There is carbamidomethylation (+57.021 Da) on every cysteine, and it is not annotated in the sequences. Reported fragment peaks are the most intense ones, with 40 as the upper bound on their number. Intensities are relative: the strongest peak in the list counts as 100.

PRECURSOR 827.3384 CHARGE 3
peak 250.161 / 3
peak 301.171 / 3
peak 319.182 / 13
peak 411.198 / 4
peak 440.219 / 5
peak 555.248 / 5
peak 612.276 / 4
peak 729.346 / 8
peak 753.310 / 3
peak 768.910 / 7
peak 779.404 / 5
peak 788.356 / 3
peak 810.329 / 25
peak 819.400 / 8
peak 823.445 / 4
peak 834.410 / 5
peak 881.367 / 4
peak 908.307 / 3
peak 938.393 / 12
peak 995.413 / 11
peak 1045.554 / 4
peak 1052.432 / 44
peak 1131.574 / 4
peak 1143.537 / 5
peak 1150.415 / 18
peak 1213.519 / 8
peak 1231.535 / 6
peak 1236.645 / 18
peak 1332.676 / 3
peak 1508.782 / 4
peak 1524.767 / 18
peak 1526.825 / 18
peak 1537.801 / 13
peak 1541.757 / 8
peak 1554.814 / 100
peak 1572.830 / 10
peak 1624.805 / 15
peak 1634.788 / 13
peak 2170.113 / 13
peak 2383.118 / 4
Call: GGGAGGSSVGTGGGGTGGVGGGAGS[Phospho]EDSGDR[Label:13C(6)]
Chance of being right: 90%
PTMs: phosphorylation on S25 and a heavy SILAC label on R31
Molecular formula: C83[13C]6H145N34O47P
Theoretical neutral mass: 2478.9940 Da
Share of listed intensity explained: 33%
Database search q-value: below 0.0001
Order taken from the database: G1-T11, G12-G18, G20-A23, G24-E26, S28-R31
Labelled peaks:
| m/z | ion |
|---|---|
| 440.219 | y4 |
| 555.248 | y5 |
| 908.307 | y8 |
| 1150.415 | y12 |
| 788.356 | b11 |
| 1231.535 | b18 |
| 753.310 | y7-H3PO4 |
| 810.329 | y8-H3PO4 |
| 881.367 | y9-H3PO4 |
| 938.393 | y10-H3PO4 |
| 995.413 | y11-H3PO4 |
| 1052.432 | y12-H3PO4 |
| 612.276 | b9-H2O |
| 1213.519 | b18-H2O |

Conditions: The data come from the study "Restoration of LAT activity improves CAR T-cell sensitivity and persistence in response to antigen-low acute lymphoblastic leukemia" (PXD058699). Biological source: Homo sapiens. The protease here was trypsin. Acquisition was done on Q Exactive HF-X. The software merged each recognised isotope cluster into one peak at charge 1.